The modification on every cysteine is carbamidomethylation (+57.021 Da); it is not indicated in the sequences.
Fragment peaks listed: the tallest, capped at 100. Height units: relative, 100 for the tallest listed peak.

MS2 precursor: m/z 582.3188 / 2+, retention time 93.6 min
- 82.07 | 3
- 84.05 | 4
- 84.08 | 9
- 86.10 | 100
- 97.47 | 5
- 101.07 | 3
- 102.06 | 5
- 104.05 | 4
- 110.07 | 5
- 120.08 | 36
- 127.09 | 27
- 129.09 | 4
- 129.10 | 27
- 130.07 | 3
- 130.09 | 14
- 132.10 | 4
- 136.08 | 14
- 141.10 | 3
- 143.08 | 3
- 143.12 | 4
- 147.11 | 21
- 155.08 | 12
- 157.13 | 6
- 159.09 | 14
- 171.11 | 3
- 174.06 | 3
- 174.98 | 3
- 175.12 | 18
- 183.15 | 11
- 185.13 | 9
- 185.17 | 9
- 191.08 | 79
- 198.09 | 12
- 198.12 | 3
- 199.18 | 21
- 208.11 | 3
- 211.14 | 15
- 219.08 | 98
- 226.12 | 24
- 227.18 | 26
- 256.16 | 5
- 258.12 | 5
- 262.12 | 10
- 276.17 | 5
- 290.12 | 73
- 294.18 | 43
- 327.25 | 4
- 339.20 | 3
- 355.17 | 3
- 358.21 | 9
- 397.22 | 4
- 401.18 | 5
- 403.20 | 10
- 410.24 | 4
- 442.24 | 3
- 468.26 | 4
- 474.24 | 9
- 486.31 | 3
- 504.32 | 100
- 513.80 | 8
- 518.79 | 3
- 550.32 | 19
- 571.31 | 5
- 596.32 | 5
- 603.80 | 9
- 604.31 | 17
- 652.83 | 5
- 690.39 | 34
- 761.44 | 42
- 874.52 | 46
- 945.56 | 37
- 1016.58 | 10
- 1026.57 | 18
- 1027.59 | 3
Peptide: M(ox)AALAWPIFK
P(correct): 99%
Modified residues: oxidation on M1; Molecular formula: C57H86N12O12S; Monoisotopic mass: 1162.6209 Da; Matched intensity: 78%; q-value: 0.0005; Measured neutral mass: 1162.623 Da
Annotation: 504.32 y4, 86.10 L/I immonium, 219.08 b2, 191.08 a2, 290.12 b3, 874.52 y7, 294.18 y2, 761.44 y6, 945.56 y8, 120.08 F immonium, 690.39 y5, 129.10 y1-H2O, 226.12 b3-CH4SO, 147.11 y1, 550.32 precursor-CH4SO++, 211.14 int PI, 159.09 W immonium, 130.09 y1-NH3, 155.08 b2-CH4SO, 183.15 int PI-CO, 403.20 b4, 262.12 a3, 1016.58 y9, 84.08 K-NH3 immonium, 185.13 int AL, 358.21 int PIF, 474.24 b5, 157.13 int AL-CO, 276.17 y2-H2O, 256.16 int AAL, 258.12 int AW, 596.32 b6-CH4SO, 410.24 b5-CH4SO, 397.22 int WPI, 104.05 M immonium, 468.26 int LAWP, 339.20 b4-CH4SO, 143.08 int AA

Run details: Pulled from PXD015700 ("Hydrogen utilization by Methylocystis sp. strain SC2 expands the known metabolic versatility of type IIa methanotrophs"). Source organism: Methylocystis hydrogenophila. Recorded for this sample: strain: SC2; material: cells. Digest: trypsin. Acquisition instrument: Q Exactive.